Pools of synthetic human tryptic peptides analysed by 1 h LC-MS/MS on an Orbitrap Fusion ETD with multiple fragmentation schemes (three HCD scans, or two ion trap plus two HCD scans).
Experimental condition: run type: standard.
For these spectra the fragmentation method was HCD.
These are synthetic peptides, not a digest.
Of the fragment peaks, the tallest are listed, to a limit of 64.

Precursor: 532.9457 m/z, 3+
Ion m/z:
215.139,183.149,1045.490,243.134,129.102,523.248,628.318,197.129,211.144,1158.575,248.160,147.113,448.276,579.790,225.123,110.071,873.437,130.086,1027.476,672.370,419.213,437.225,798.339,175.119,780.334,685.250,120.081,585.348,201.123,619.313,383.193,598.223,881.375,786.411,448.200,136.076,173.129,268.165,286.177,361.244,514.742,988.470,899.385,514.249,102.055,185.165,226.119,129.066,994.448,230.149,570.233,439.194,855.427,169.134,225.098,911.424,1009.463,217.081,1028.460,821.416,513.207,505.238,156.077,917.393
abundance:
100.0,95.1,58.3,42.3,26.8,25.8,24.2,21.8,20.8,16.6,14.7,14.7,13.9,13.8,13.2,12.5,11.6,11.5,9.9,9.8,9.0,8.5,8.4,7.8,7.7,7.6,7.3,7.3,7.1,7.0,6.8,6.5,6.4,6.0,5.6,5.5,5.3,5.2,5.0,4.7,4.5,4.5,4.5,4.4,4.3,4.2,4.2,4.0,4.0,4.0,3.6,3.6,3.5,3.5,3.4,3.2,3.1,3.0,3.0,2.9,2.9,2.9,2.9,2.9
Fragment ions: 147.113: y1 +K, 248.160: y2 +T, 361.244: y3 +L, 448.276: y4 +S, 672.370: y6 +SH, 786.411: y7 +N, 873.437: y8 +S, 437.225: y8++, 988.470: y9 +D, 1045.490: y10 +G, 523.248: y10++, 1158.575: y11 +I, 579.790: y11++, 628.318: y12++ +P, 419.213: y12+++, 243.134: b2 +EI, 129.102: y1-H2O, 130.086: y1-NH3, 230.149: y2-H2O, 855.427: y8-H2O, 1027.476: y10-H2O, 1028.460: y10-NH3, 514.249: y10-H2O++, 619.313: y12-H2O++, 225.123: b2-H2O, 102.055: a1, 215.139: a2, 169.134: internal VP-CO, 173.129: internal SL-CO, 183.149: internal PI-CO, 197.129: internal VP, 201.123: internal SL, 211.144: internal PI, 225.098: internal SH, 268.165: internal PIG, 383.193: internal PIGD, 110.071: immonium H
Best candidate: EIVPIGDSNSHSLTK
Match confidence: 99%
Modifications: none
Calculated mass: 1595.8155 Da
Error: -0.1 ppm
Bonds covered: 12 of 14